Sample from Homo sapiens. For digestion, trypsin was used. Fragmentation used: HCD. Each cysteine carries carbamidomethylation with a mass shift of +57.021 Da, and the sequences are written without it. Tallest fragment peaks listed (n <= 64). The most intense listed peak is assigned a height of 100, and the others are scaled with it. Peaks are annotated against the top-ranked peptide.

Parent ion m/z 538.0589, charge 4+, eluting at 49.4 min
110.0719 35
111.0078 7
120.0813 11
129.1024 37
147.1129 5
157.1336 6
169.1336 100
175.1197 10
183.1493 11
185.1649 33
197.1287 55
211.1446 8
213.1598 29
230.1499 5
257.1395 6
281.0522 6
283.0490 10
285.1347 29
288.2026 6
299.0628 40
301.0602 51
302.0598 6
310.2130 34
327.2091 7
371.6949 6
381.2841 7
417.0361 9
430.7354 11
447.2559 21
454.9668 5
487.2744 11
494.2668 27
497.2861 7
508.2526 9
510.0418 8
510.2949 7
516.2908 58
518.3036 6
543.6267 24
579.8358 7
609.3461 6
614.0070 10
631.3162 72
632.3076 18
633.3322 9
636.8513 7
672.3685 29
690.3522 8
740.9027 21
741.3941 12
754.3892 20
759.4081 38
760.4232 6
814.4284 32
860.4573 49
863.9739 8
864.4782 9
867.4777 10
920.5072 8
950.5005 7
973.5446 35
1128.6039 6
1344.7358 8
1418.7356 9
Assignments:
immonium H 110.0719
immonium F 120.0813
PV-CO internal 169.1336
y1 175.1197
a2 183.1493
VL-CO internal 185.1649
PV internal 197.1287
b2 211.1446
VL internal 213.1598
TK internal 230.1499
FH-CO internal 257.1395
FH internal 285.1347
y2 288.2026
b3 310.2130
y6-NH3^2+ 371.6949
y7^2+ 430.7354
y8^2+ 487.2744
y13^3+ 494.2668
LVFH internal 497.2861
y4 516.2908
b11-H2O^2+ 579.8358
y16^3+ 614.0070
y5 631.3162
y11^2+ 636.8513
y12^2+ 672.3685
y13^2+ 740.9027
y6-H2O 741.3941
y6 759.4081
y14^2+ 814.4284
y7 860.4573
y15^2+ 863.9739
y15^2+ isotope 864.4782
y16^2+ 920.5072
y8 973.5446
Proposed peptides:
#1 IPVLVFHADAILTKDNNIR (confidence 99%)
Modified residues: none | Precursor error: +0.5 ppm | Explained intensity: 69% | Bond coverage: 14 of 18 | Protein: Tubulin polyglutamylase TTLL5 (TTLL5, Q6EMB2) | Organism: Homo sapiens | Neutral mass: 2148.206 Da